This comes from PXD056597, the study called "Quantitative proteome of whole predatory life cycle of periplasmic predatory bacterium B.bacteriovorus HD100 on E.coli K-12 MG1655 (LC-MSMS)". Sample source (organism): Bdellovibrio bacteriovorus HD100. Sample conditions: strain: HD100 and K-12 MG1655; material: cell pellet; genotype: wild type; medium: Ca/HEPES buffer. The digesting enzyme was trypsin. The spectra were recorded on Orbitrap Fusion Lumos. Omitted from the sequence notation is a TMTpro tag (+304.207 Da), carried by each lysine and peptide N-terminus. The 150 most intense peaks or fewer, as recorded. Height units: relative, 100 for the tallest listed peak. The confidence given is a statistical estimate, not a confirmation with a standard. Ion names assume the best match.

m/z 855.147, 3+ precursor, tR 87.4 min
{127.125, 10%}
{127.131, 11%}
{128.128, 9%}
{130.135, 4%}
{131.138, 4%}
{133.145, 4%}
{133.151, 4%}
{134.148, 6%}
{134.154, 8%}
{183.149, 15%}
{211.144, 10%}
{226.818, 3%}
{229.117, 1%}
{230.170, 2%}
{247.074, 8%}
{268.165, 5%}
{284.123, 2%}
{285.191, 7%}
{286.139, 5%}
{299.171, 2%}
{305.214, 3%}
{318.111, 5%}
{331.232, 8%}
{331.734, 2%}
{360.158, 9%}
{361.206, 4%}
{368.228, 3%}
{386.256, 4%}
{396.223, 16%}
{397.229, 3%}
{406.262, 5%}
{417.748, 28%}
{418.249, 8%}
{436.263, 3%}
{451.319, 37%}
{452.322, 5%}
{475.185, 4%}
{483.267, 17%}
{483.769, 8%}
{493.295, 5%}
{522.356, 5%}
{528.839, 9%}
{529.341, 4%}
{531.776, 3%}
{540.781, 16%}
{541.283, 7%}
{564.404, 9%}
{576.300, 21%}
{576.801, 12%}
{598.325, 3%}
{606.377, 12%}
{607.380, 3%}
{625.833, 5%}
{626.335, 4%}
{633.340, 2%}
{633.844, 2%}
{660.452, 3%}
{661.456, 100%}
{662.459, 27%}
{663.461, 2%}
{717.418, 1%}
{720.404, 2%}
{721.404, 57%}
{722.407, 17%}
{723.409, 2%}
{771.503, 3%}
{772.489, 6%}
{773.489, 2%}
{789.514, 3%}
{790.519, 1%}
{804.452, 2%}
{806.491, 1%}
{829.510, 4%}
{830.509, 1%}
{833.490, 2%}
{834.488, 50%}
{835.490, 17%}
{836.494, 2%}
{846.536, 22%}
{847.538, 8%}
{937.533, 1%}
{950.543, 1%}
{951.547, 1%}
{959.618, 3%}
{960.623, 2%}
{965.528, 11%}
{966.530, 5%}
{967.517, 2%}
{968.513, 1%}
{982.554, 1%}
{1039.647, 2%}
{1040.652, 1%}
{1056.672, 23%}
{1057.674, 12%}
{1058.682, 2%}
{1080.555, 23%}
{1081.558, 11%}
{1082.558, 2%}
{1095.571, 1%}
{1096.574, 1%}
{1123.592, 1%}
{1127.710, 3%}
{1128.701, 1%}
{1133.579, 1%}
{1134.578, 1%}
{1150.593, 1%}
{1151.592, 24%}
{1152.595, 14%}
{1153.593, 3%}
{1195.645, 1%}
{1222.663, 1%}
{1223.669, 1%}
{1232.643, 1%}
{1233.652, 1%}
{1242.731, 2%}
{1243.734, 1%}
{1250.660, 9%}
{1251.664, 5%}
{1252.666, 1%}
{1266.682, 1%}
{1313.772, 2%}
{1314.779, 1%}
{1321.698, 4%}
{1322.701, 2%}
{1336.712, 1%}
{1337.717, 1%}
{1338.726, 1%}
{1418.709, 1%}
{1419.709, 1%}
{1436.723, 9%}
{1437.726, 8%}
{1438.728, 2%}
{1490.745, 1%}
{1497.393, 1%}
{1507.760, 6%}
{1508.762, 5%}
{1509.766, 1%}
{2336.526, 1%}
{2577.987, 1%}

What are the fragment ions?
451.319: y1 +K
564.404: y2 +I
661.456: y3 +P
331.232: y3^2
789.514: y4 +Q
846.536: y5 +G
959.618: y6 +I
1056.672: y7 +P
528.839: y7^2
1127.710: y8 +A
1242.731: y9 +D
1313.772: y10 +A
406.262: b1 +T
493.295: b2 +S
606.377: b3 +L
721.404: b4 +D
834.488: b5 +L
965.528: b6 +M
1080.555: b7 +D
1151.592: b8 +A
1250.660: b9 +V
1321.698: b10 +A
1436.723: b11 +D
1507.760: b12 +A
771.503: y4-H2O
772.489: y4-NH3
829.510: y5-NH3
1039.647: y7-NH3
1133.579: b8-H2O
1232.643: b9-H2O
1418.709: b11-H2O
806.491: a5
937.533: a6
1123.592: a8
1222.663: a9
183.149: internal-PI-CO
211.144: internal-PI
229.117: internal-LD
247.074: internal-MD
268.165: internal-PIG
284.123: internal-DAP
286.139: internal-DAV
299.171: internal-IGQ
318.111: internal-MDA
360.158: internal-DLM
396.223: internal-PIGQ
475.185: internal-DLMD
305.214: whole tag
127.125: tag reporter
127.131: tag reporter
128.128: tag reporter
130.135: tag reporter
131.138: tag reporter
133.145: tag reporter
133.151: tag reporter
134.148: tag reporter
134.154: tag reporter
331.734: y3^2 isotope
397.229: internal-PIGQ isotope
452.322: y1 isotope
529.341: y7^2 isotope
607.380: b3 isotope
662.459: y3 isotope
663.461: y3 2nd isotope
722.407: b4 isotope
723.409: b4 2nd isotope
773.489: y4-NH3 isotope
790.519: y4 isotope
830.509: y5-NH3 isotope
835.490: b5 isotope
836.494: b5 2nd isotope
847.538: y5 isotope
960.623: y6 isotope
966.530: b6 isotope
1040.652: y7-NH3 isotope
1057.674: y7 isotope
1058.682: y7 2nd isotope
1081.558: b7 isotope
1082.558: b7 2nd isotope
1134.578: b8-H2O isotope
1152.595: b8 isotope
1153.593: b8 2nd isotope
1223.669: a9 isotope
1233.652: b9-H2O isotope
1243.734: y9 isotope
1251.664: b9 isotope
1252.666: b9 2nd isotope
1314.779: y10 isotope
1322.701: b10 isotope
1419.709: b11-H2O isotope
1437.726: b11 isotope
1438.728: b11 2nd isotope
1508.762: b12 isotope
1509.766: b12 2nd isotope

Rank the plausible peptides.
1. TSLDLMDAVADAPIGQPIK, 0.99

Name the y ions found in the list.
y1, y2, y3, y4, y5, y6, y7, y8, y9 and y10.

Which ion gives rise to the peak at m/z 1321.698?
You are looking at b10 at m/z 1321.698, which corresponds to the first 10 residues (TSLDLMDAVA), charge 1+.